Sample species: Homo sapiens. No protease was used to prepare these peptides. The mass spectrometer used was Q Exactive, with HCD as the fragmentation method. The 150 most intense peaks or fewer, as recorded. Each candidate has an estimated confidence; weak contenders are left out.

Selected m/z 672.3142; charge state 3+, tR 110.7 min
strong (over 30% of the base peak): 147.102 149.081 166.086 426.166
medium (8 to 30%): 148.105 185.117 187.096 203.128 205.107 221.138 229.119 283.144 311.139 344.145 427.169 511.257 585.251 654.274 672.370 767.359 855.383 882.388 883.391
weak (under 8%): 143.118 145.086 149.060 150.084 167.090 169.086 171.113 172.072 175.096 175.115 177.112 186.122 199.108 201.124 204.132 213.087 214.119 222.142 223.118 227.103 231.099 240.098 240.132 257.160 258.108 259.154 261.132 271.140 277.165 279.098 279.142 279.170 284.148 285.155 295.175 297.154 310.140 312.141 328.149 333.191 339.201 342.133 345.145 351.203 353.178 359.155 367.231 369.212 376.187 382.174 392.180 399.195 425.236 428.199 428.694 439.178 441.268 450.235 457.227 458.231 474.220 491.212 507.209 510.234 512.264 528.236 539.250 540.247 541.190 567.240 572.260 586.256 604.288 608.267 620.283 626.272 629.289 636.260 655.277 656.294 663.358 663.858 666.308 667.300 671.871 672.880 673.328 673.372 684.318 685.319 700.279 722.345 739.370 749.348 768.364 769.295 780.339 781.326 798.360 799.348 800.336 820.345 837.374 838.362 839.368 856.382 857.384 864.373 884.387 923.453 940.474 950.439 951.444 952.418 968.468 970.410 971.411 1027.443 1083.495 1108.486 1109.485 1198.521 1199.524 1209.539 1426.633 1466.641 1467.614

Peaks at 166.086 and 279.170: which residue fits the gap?
Spacing 113.084 -> leucine or isoleucine (L/I), residue mass 113.084.

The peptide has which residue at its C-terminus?
It is phenylalanine (F).

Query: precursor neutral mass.
The m/z less the proton mass (1.00728), all multiplied by 3, is 2013.921 Da.

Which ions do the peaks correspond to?
166.086: y1+, 279.170: y2+, 450.235: y4+, 311.139: b2+, 426.166: b3+, 539.250: b4+, 654.274: b5+, 767.359: b6+, 882.388: b7+, 1108.486: b9+, 1209.539: b10+, 1466.641: b12+, 636.260: b5-H2O+, 749.348: b6-H2O+, 864.373: b7-H2O+, 283.144: a2+, 511.257: a4+, 739.370: a6+, 666.308: precursor-H2O+++, 271.140: internal VNG, 285.155: internal NGL, 310.140: internal PET-H2O, 328.149: internal PET, 344.145: internal DID, 359.155: internal TEQ, 392.180: internal YDI, 399.195: internal QVNG, 457.227: internal DIDL, 507.209: internal YDID, 585.251: internal PETEQ, 684.318: internal PETEQV, 167.090: y1+ 13C, 284.148: a2+ 13C, 312.141: b2+ 13C, 345.145: internal DID 13C, 427.169: b3+ 13C, 512.264: a4+ 13C, 586.256: internal PETEQ 13C, 655.277: b5+ 13C, 685.319: internal PETEQV 13C, 768.364: b6+ 13C, 883.391: b7+ 13C, 884.387: b7+ 13C2, 1109.485: b9+ 13C

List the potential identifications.
FYDIDLDPETEQVNGLF
ID confidence: 99%
Next best: none in contention